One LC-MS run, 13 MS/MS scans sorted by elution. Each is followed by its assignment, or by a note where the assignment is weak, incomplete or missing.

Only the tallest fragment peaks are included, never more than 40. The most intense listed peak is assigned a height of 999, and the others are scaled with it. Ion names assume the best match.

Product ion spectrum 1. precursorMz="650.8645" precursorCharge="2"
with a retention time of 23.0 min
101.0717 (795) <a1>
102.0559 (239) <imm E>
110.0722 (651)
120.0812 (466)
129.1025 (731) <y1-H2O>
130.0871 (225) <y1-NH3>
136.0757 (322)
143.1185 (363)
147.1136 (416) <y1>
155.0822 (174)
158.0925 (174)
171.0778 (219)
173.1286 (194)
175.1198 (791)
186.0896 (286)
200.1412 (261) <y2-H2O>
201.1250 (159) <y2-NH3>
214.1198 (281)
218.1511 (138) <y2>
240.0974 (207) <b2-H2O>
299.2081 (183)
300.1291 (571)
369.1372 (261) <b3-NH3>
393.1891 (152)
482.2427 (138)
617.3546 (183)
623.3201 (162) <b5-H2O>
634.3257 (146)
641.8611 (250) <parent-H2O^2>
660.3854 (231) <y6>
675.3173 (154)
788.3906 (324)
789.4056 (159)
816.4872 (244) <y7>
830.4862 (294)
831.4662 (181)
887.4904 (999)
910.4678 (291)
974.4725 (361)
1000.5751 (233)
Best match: QEQVK(fo)IESLAK (confidence 40%); or something unlisted (confidence 60%)

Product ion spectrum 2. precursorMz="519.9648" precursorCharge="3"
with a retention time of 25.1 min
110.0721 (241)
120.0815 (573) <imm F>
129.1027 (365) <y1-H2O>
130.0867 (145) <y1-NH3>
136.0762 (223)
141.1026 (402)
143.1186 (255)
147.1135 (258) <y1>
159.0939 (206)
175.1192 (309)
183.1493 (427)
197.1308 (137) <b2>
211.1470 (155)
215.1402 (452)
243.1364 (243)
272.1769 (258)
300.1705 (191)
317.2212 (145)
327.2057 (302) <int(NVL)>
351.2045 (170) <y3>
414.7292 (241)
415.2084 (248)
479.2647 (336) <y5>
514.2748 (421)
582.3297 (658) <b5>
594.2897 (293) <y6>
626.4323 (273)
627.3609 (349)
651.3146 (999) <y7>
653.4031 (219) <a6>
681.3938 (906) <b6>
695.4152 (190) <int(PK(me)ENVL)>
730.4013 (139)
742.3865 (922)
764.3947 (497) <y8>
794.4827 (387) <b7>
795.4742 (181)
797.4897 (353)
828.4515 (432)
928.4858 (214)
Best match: VPK(me)ENVLIGDGAGFK (confidence 65%); or VPKE(me)NVLIGDGAGFK (confidence 20%); or something unlisted (confidence 15%)

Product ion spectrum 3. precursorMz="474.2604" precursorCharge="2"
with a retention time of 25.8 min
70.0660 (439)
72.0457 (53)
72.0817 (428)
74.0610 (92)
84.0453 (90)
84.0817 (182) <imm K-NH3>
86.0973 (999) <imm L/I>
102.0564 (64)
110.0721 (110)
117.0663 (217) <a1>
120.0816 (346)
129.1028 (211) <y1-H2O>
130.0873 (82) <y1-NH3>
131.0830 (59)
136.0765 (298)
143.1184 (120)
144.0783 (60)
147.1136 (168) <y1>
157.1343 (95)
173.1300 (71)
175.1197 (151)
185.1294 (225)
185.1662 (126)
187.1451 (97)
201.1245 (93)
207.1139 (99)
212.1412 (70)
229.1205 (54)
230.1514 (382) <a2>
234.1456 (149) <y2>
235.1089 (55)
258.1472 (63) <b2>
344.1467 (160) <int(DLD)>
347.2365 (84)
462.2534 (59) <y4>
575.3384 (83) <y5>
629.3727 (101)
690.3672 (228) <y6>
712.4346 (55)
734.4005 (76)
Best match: (cam)-SLDLDISK (confidence 70%); or something unlisted (confidence 30%)

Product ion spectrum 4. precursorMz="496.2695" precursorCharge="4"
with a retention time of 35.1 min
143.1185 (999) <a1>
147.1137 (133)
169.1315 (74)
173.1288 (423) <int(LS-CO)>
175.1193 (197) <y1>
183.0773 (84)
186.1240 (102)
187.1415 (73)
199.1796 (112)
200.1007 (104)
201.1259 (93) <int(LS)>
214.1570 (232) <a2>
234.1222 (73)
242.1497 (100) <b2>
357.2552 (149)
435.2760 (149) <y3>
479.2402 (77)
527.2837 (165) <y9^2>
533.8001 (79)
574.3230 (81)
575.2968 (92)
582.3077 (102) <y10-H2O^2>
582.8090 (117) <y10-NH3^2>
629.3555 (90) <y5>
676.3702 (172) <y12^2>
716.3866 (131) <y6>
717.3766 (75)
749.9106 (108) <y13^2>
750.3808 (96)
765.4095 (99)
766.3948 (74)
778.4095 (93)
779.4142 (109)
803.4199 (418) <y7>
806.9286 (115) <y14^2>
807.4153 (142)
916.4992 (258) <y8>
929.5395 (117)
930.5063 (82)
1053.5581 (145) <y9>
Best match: (cam)-IAQNFGLQHLSSGHFLR (confidence 65%); or something unlisted (confidence 35%)

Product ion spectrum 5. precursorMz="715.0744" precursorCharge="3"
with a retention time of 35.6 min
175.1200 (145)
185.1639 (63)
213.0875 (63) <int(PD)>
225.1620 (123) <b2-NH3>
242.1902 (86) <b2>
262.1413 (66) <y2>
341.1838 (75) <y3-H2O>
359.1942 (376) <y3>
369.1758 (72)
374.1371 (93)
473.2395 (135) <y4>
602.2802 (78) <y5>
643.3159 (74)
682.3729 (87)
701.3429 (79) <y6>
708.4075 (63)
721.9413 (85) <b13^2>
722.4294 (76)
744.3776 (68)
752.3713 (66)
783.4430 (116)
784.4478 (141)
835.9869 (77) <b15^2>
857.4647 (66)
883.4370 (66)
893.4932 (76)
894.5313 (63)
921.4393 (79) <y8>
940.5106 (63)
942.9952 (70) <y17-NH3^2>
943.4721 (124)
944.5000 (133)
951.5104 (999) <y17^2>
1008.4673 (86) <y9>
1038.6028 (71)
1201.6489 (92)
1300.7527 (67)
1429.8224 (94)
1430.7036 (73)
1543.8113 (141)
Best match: VK(me)PIRPIGIFSGYVENPDK (confidence 40%); or something unlisted (confidence 60%)

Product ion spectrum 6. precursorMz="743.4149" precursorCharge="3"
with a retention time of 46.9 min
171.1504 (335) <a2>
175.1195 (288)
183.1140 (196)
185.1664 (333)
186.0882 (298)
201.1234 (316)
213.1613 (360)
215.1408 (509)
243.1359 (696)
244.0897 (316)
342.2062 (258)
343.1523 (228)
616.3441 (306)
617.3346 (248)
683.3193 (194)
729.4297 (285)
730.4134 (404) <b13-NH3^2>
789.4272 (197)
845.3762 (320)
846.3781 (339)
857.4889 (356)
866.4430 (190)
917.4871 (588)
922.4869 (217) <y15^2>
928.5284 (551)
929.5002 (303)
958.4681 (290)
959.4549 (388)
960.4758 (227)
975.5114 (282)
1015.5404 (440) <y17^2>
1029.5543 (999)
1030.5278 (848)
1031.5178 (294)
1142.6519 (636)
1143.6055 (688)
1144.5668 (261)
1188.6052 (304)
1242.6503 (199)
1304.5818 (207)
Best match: VVSVLTVVHQDWLNGK(me)EYK (confidence 20%); or VVAEC(cam)TLKESAAINQILGRR (confidence 10%); or VVSVLTVVHQDWLNGKE(me)YK (confidence 5%); or VVSVLTVVHQD(me)WLNGKEYK (confidence 5%); or something unlisted (confidence 60%)

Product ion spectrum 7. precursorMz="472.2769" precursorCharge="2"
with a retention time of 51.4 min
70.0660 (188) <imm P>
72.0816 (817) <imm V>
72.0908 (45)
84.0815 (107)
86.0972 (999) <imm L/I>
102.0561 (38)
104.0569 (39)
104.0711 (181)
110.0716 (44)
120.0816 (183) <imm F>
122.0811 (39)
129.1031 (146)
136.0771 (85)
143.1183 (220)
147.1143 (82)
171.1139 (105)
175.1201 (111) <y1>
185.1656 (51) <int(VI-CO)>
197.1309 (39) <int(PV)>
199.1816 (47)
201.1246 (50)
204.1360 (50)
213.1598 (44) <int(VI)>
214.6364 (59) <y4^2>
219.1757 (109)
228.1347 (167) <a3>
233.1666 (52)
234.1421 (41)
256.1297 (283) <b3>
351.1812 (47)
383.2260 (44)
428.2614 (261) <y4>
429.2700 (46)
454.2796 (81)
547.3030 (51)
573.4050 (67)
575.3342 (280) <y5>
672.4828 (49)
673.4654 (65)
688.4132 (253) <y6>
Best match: (fo)-AGVIFPVGR (confidence 80%); or something unlisted (confidence 20%)

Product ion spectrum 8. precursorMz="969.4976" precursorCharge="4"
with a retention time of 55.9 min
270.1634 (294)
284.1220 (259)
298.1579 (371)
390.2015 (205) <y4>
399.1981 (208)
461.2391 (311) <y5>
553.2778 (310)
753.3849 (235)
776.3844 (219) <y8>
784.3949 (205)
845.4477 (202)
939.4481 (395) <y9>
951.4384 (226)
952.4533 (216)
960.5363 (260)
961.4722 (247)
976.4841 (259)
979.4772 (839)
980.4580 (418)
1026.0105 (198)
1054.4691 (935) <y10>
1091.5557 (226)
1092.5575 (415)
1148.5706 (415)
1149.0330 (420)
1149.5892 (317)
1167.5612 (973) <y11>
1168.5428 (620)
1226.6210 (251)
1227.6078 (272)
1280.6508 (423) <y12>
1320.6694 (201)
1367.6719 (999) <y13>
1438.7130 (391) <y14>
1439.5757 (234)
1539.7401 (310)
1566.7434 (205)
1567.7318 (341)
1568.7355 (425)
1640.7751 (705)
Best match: RNENQLIIFADDTYPRWVTTASLLDYDTVAGADK at M+3 (confidence 85%); or something unlisted (confidence 15%)
Chemical formula: C172H263N45O57
Matched intensity: 32%

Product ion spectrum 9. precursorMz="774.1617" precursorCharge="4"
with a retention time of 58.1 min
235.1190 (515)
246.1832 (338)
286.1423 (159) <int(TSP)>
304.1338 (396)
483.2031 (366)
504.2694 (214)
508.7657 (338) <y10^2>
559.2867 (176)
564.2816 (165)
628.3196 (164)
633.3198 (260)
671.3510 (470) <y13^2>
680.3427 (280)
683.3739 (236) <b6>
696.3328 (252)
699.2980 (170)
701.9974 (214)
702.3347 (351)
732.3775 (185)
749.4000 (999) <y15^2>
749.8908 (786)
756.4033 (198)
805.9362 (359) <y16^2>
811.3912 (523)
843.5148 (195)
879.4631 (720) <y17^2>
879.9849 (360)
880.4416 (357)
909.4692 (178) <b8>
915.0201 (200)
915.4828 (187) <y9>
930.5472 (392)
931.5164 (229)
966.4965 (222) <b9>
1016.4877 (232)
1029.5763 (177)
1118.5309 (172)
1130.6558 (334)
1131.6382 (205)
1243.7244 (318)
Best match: (cam)-LPVQTSPEGLDAAFIGVPLDTGTSNRPGAR (confidence 25%); or something unlisted (confidence 75%)

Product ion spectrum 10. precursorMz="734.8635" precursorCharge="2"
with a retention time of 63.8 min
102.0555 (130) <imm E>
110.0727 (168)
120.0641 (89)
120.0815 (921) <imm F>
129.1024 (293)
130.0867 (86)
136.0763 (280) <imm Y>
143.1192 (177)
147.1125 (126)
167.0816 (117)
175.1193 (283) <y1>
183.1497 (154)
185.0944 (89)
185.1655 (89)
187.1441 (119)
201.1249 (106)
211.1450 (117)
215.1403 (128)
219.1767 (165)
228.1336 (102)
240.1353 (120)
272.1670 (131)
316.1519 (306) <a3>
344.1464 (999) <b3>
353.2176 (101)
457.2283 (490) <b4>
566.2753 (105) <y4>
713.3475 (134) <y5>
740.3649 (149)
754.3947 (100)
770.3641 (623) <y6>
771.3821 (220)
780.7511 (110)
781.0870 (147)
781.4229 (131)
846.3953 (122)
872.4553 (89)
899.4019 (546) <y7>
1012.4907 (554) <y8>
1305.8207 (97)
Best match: (fo)-SDLLLEGFNNYR (confidence 85%); or something unlisted (confidence 15%)
Chemical formula: C65H97N17O22
Matched intensity: 60%

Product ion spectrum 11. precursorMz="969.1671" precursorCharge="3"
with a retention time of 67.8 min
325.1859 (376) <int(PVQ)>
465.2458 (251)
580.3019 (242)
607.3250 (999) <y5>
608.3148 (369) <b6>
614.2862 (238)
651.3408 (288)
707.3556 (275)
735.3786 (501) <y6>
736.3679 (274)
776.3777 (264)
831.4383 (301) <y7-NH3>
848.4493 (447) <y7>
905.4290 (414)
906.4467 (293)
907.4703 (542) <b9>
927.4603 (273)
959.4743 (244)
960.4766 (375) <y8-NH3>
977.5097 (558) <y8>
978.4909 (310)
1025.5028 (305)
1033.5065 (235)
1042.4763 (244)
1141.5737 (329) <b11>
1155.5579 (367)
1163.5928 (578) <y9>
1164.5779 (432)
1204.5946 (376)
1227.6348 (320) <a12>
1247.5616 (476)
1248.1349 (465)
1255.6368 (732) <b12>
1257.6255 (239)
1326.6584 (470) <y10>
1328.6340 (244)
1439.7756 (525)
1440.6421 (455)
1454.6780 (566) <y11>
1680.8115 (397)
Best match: K(me)ASYSGVSLFSNPVQYWEIQPSTFR (confidence 35%); or something unlisted (confidence 65%)

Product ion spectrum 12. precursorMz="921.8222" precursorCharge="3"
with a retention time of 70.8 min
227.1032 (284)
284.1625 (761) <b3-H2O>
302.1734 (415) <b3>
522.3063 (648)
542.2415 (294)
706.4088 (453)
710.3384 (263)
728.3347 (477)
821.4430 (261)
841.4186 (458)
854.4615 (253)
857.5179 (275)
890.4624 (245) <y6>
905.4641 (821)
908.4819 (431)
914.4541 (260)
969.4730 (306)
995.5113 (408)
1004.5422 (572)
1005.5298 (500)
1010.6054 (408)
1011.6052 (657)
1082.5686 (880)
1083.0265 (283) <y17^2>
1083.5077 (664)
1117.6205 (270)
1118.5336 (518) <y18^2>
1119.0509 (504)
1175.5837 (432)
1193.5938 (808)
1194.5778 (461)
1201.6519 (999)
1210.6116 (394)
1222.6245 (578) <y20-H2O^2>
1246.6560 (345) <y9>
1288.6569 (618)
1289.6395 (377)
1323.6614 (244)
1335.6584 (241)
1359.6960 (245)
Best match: TTVLLADINDFNTVNEIYK(me)QYFK (confidence 30%); or something unlisted (confidence 70%)

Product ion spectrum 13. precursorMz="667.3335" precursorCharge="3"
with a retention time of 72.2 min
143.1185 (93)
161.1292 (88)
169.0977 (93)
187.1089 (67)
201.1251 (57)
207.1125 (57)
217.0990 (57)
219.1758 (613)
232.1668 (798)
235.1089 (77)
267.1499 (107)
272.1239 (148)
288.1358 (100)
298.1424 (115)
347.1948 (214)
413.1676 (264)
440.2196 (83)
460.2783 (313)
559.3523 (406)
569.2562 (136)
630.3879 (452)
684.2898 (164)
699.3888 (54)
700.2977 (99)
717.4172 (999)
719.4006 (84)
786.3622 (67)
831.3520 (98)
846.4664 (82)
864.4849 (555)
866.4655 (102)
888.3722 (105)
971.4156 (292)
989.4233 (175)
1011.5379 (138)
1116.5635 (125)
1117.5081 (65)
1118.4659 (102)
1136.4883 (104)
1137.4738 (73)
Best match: no reliable match

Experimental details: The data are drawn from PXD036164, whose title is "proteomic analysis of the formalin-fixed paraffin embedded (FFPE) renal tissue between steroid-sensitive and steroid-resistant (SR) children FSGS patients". organism=Homo sapiens. Pediatric focal segmental glomerulosclerosis patients were compared by steroid response to find proteins and pathways linked to steroid resistance. Formalin-fixed paraffin-embedded renal biopsies from steroid-sensitive and steroid-resistant patients were profiled by label-free LC-MS/MS proteomics. Sample details: material: kidney biopsy, formalin-fixed paraffin-embedded; clinical group: focal segmental glomerulosclerosis (children). The digestion used trypsin. Mass spectrometer: Q Exactive HF. Fragmentation method: HCD.